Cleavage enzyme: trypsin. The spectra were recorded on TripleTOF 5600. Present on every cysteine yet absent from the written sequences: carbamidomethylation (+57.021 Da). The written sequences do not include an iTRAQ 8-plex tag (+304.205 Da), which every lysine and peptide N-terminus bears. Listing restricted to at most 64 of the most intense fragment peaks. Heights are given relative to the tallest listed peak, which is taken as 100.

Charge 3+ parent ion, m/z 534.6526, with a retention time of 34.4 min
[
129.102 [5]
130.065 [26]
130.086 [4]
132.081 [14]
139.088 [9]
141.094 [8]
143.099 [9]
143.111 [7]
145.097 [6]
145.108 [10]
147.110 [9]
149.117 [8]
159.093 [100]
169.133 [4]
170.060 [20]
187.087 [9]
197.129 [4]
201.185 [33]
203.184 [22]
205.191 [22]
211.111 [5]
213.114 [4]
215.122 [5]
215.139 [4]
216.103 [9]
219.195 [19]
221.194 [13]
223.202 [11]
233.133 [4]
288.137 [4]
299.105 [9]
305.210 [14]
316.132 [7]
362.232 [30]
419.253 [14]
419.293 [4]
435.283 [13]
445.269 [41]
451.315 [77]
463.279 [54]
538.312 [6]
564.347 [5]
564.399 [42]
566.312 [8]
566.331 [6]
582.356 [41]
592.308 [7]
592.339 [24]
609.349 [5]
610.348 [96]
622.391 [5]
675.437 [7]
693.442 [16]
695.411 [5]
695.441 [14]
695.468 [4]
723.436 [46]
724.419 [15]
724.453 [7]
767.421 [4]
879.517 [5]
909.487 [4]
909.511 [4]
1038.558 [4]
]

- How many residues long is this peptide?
  Residue count: 8.

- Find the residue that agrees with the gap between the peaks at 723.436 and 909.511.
  The observed gap, 186.075, agrees with the residue mass of tryptophan (W), 186.079.

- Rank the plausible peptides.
  GTFIWEIK
ID confidence: confident

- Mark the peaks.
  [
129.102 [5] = n/a
130.065 [26] = n/a
130.086 [4] = n/a
132.081 [14] = n/a
139.088 [9] = n/a
141.094 [8] = n/a
143.099 [9] = n/a
143.111 [7] = n/a
145.097 [6] = n/a
145.108 [10] = n/a
147.110 [9] = n/a
149.117 [8] = n/a
159.093 [100] = immonium W
169.133 [4] = n/a
170.060 [20] = n/a
187.087 [9] = n/a
197.129 [4] = n/a
201.185 [33] = n/a
203.184 [22] = n/a
205.191 [22] = n/a
211.111 [5] = n/a
213.114 [4] = n/a
215.122 [5] = n/a
215.139 [4] = n/a
216.103 [9] = n/a
219.195 [19] = n/a
221.194 [13] = n/a
223.202 [11] = n/a
233.133 [4] = n/a
288.137 [4] = n/a
299.105 [9] = n/a
305.210 [14] = tag ion
316.132 [7] = n/a
362.232 [30] = b1+
419.253 [14] = n/a
419.293 [4] = n/a
435.283 [13] = a2+
445.269 [41] = b2-H2O+
451.315 [77] = y1+
463.279 [54] = b2+
538.312 [6] = n/a
564.347 [5] = n/a
564.399 [42] = y2+
566.312 [8] = n/a
566.331 [6] = n/a
582.356 [41] = a3+
592.308 [7] = n/a
592.339 [24] = b3-H2O+
609.349 [5] = n/a
610.348 [96] = b3+
622.391 [5] = n/a
675.437 [7] = y3-H2O+
693.442 [16] = y3+
695.411 [5] = n/a
695.441 [14] = a4+
695.468 [4] = n/a
723.436 [46] = b4+
724.419 [15] = n/a
724.453 [7] = n/a
767.421 [4] = n/a
879.517 [5] = y4+
909.487 [4] = n/a
909.511 [4] = b5+
1038.558 [4] = b6+
]

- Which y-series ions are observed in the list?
  y1, y2, y3 and y4.

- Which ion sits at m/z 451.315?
  The ion at m/z 451.315 is y1+, corresponding to the last residue (K), charge 1+.

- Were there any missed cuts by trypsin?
  The peptide contains none.